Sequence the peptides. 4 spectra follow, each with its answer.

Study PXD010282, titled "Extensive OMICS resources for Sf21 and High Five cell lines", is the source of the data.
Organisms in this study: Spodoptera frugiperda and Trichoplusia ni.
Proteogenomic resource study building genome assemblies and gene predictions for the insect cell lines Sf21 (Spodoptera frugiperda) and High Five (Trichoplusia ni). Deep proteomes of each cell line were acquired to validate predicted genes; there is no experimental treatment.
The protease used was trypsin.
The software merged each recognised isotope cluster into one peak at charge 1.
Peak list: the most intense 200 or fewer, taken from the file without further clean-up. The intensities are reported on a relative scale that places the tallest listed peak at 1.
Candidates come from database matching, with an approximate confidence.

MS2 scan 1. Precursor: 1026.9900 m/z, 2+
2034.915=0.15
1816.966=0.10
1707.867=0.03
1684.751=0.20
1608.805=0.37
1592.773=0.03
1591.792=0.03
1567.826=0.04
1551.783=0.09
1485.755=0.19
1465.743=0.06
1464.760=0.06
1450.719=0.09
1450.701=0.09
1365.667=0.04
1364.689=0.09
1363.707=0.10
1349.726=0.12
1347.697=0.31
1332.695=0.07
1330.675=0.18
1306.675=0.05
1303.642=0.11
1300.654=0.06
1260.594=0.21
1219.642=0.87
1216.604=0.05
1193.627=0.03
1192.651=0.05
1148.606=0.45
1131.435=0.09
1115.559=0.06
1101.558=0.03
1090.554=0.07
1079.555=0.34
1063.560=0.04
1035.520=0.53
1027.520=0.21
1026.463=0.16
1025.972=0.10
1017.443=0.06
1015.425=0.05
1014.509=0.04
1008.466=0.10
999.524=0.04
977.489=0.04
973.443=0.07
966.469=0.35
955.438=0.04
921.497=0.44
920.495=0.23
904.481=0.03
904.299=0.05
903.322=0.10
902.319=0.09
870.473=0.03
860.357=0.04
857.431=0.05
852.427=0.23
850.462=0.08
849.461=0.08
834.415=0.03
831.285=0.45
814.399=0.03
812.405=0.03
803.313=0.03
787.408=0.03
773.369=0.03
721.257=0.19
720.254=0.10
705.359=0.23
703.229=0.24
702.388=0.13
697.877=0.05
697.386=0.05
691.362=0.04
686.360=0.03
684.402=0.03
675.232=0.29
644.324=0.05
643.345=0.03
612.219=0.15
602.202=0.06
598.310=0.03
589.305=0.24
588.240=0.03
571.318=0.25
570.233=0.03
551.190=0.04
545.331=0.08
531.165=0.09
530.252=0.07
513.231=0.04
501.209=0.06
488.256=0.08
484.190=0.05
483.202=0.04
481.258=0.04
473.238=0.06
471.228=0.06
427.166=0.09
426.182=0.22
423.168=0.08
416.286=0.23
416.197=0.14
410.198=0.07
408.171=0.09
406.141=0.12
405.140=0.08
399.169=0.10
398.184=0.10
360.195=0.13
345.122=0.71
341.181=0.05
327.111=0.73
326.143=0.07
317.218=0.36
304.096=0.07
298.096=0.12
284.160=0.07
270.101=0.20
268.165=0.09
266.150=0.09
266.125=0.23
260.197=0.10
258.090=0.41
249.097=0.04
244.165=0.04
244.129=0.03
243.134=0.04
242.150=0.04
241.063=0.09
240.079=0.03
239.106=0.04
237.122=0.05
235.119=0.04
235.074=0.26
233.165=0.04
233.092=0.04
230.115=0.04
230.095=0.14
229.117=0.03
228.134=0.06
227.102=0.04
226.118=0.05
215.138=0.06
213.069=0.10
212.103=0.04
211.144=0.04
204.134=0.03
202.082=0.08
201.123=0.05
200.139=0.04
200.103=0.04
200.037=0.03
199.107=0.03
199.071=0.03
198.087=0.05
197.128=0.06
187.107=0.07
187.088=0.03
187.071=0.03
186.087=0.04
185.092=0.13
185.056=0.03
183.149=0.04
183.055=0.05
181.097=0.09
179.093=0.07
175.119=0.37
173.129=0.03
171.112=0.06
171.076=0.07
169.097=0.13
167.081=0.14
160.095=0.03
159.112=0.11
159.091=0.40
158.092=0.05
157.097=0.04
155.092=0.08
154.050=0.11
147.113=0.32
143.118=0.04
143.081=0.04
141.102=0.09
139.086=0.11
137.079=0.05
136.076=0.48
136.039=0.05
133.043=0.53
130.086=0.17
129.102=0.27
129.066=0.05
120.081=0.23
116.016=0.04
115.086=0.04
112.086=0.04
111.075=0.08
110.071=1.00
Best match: C(cam)PSVGSTGNILNFC(cam)EVGLK at M+1
How sure: highly likely
Runners-up: nothing close
Theoretical neutral mass: 2050.9816 Da
Identified fragments:
mz,ion
327.111,b(3)-H2O
345.122,b(3)
133.043,a(1)
258.090,b(2)
1608.805,y(15)
317.218,y(3)
966.469,y(8)
1079.555,y(9)
147.113,y(1)
129.102,y(1)-H2O
852.427,y(7)
705.359,y(6)
416.286,y(4)
120.081,Imm-F
426.182,b(4)-H2O
130.086,y(1)-NH3
230.095,a(2)
1363.707,y(12)
260.197,y(2)
1551.783,y(14)
266.150,PSV-H2O internal
545.331,y(5)
284.160,PSV internal
973.443,b(10)
501.209,b(5)
1464.760,y(13)
226.118,SVG-H2O internal
341.181,PSVG internal
1306.675,y(11)
483.202,b(5)-H2O
551.190,NFC(cam)E internal
955.438,b(10)-H2O
860.357,b(9)
834.415,y(7)-H2O
240.079,b(2)-H2O
244.129,SVG internal
1707.867,y(16)
570.233,b(6)-H2O
588.240,b(6)

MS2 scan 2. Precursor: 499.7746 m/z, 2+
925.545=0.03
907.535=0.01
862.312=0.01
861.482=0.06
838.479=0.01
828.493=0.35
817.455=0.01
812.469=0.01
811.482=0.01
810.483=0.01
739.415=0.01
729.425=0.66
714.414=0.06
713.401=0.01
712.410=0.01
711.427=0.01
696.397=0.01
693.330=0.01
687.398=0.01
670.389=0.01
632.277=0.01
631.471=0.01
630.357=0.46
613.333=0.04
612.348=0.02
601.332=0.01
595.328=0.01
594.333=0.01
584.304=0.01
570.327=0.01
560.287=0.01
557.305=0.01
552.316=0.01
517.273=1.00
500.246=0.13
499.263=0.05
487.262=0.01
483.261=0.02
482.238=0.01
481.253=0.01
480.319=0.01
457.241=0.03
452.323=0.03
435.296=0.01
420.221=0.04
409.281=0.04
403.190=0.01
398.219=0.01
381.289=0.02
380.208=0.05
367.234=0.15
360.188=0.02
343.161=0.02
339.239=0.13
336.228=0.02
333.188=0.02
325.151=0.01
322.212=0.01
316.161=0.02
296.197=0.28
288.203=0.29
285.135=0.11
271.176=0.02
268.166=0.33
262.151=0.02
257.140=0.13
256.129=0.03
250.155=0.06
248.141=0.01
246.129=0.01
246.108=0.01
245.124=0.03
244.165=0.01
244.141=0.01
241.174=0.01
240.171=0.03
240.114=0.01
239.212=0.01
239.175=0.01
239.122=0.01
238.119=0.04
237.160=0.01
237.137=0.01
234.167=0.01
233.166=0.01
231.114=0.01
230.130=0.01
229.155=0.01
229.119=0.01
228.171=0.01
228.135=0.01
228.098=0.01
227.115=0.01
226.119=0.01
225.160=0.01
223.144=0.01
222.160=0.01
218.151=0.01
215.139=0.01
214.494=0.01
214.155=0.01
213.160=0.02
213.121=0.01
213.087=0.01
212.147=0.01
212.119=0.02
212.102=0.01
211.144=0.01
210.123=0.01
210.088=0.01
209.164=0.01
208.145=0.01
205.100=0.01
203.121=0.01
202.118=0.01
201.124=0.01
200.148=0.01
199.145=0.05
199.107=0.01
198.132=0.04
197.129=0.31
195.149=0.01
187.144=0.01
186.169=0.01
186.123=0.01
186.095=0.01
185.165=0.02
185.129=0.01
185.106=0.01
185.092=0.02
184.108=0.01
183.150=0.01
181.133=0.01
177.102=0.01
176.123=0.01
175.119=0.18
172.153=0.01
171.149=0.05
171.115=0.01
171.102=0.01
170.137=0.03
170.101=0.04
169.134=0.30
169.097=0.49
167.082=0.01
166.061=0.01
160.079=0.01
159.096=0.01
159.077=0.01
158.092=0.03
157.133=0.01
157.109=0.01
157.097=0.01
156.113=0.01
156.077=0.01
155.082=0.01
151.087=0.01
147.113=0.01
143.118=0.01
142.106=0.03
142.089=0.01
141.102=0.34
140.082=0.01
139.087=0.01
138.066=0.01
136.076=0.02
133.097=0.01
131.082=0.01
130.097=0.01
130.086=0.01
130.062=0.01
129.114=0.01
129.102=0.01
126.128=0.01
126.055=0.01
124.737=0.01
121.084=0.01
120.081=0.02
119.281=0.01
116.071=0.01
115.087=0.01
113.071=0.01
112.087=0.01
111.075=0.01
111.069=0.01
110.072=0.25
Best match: HFITPDIR
How sure: almost certain
Runners-up: nothing close
Theoretical neutral mass: 997.5345 Da
Mass error: +0.1 ppm
Specificity: one end was not made by the enzyme
Identified fragments:
mz,ion
288.203,y(2)
110.072,Imm-H
175.119,y(1)
257.140,a(2)
285.135,b(2)
861.482,y(7)
714.414,y(6)
380.208,b(3)-H2O
158.092,y(1)-NH3
120.081,Imm-F
483.261,y(4)-NH3
271.176,y(2)-NH3
601.332,y(5)
481.253,b(4)-H2O
112.087,Imm-R-NH3
157.109,y(1)-H2O
176.123,y(1) M+1
398.219,b(3)
111.075,Imm-H M+1
129.114,Imm-R
584.304,y(5)-NH3
159.096,y(1)-NH3 M+1
693.330,b(6)-H2O
121.084,Imm-F M+1

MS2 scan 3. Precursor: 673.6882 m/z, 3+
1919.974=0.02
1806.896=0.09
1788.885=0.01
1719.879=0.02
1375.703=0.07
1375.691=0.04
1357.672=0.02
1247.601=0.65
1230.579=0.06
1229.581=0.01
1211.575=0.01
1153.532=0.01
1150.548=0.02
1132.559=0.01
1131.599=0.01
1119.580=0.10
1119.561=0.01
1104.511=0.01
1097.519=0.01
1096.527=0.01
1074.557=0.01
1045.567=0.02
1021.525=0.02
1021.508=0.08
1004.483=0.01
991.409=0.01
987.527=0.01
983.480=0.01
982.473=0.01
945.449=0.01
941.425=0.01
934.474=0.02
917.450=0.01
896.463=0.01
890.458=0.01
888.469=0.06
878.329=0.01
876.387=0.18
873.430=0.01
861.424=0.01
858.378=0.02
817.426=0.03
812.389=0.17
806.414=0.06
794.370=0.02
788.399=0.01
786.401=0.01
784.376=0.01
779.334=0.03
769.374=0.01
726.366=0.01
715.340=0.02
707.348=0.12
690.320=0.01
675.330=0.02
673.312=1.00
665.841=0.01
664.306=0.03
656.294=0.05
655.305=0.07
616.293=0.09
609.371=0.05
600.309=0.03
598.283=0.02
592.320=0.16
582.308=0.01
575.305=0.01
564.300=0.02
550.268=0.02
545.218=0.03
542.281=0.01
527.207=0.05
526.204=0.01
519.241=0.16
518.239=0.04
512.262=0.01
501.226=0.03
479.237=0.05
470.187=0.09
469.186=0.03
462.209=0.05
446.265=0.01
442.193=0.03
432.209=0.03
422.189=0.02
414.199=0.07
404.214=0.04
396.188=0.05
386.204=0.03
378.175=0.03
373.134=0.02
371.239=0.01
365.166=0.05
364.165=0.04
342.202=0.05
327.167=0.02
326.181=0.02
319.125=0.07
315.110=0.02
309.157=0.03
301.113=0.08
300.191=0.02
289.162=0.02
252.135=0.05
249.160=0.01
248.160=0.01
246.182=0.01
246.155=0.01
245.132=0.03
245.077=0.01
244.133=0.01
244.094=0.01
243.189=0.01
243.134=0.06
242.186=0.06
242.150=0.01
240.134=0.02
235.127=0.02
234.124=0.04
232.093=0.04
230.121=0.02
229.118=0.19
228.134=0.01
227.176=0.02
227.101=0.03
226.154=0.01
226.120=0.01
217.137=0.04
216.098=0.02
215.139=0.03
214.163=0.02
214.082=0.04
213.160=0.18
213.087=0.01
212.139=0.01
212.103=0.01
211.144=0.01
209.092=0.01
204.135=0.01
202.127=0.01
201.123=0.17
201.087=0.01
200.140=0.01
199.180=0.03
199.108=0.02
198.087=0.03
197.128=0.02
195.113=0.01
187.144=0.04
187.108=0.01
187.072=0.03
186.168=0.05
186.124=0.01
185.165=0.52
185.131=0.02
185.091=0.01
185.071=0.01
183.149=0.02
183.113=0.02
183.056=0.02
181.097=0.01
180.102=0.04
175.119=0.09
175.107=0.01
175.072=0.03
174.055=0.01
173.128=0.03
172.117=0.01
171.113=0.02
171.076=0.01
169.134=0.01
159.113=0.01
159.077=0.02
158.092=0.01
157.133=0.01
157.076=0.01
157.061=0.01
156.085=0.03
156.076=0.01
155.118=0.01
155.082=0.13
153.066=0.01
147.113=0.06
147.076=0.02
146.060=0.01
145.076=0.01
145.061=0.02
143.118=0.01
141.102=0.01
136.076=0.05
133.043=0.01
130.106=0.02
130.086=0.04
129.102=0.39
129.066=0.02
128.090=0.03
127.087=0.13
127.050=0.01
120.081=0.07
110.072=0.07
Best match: VLSSGSLKPESQVDIW(kyn)NR
How sure: highly likely
Runners-up: nothing close
Theoretical neutral mass: 2018.0433 Da
Mass error: -0.2 ppm
Identified fragments:
mz,ion
1247.601,y(10)
185.165,a(2)
213.160,b(2)
592.320,y(4)
707.348,y(5)
1806.896,y(16)
175.119,y(1)
1021.508,y(8)
319.125,SSGS internal
1230.579,y(10)-NH3
806.414,y(6)
186.168,a(2) M+1
479.237,y(3)
462.209,y(3)-NH3
1375.691,y(11)
232.093,SSG internal
214.082,SSG-H2O internal
442.193,PESQ internal
214.163,b(2) M+1
300.191,b(3)
1919.974,y(17)
289.162,y(2)
1150.548,y(9)
1719.879,y(15)
934.474,y(7)
1229.581,y(10)-H2O
158.092,y(1)-NH3
1788.885,y(16)-H2O
917.450,y(7)-NH3
690.320,y(5)-NH3
1004.483,y(8)-NH3

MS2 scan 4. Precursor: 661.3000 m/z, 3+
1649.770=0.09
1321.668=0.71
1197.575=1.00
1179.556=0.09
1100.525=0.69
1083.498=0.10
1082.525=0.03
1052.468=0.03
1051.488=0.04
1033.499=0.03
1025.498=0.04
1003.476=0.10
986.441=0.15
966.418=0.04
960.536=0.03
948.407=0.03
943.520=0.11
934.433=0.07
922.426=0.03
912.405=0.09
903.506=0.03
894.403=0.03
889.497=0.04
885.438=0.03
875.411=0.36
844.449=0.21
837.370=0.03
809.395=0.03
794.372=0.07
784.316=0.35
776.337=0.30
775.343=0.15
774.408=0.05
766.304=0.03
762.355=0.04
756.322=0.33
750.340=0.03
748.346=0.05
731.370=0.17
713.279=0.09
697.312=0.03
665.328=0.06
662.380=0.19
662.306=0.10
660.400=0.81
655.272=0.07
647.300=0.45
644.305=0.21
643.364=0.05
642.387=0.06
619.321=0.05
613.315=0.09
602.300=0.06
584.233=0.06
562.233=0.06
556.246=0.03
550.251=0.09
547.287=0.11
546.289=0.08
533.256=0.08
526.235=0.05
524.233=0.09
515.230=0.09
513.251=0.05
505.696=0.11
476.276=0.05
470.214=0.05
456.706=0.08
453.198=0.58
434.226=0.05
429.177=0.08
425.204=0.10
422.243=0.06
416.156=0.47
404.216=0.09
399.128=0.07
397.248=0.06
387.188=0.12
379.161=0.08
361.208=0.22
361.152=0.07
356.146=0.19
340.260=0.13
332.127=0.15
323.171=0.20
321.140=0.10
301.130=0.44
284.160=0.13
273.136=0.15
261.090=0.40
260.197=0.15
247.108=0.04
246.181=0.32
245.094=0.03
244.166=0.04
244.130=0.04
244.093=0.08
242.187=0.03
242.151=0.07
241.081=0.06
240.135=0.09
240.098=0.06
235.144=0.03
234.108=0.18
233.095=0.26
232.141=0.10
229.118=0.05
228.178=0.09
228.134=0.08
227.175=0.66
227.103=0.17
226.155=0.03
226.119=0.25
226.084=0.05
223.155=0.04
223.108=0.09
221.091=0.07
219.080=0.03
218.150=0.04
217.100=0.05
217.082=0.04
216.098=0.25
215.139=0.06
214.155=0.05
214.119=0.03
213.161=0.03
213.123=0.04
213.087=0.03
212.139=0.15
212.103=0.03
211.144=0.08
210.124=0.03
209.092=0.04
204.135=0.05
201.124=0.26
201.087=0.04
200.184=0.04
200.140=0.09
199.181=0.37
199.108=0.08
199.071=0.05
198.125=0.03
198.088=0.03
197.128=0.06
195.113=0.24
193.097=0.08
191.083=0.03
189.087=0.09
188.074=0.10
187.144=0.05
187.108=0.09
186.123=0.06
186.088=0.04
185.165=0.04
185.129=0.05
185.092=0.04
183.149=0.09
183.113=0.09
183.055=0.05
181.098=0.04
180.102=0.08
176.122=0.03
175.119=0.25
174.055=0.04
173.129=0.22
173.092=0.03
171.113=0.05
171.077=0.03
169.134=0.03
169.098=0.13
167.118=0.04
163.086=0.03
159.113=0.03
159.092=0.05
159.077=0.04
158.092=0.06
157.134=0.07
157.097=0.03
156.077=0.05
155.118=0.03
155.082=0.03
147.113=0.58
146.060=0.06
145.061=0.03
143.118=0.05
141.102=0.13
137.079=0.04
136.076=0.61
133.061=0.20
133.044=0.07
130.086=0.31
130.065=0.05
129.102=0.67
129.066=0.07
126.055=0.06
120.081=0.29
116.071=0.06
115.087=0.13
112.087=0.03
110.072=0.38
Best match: MEAPPEEPPQVENEQEK at M+1
How sure: almost certain
Runners-up: nothing close
Theoretical neutral mass: 1979.8782 Da
Taxon: Spodoptera frugiperda
Identified fragments:
mz,ion
1197.575,y(10)
1100.525,y(9)
129.102,y(1)-H2O
147.113,y(1)
453.198,PPEE internal
647.300,y(5)
261.090,b(2)
875.411,y(7)
784.316,b(7)
756.322,a(7)
130.086,y(1)-NH3
776.337,y(6)
233.095,a(2)
323.171,PPQ internal
356.146,PEE internal
986.441,y(8)-NH3
332.127,b(3)
387.188,y(3)-NH3
1083.498,y(9)-NH3
1003.476,y(8)
1649.770,y(14)
550.251,PPEEP internal
404.216,y(3)
1179.556,y(10)-H2O
429.177,b(4)
533.256,y(4)
655.272,b(6)
665.328,PPQVEN internal
422.243,PPQV internal
526.235,b(5)
766.304,b(7)-H2O
1082.525,y(9)-H2O
697.312,PQVENE internal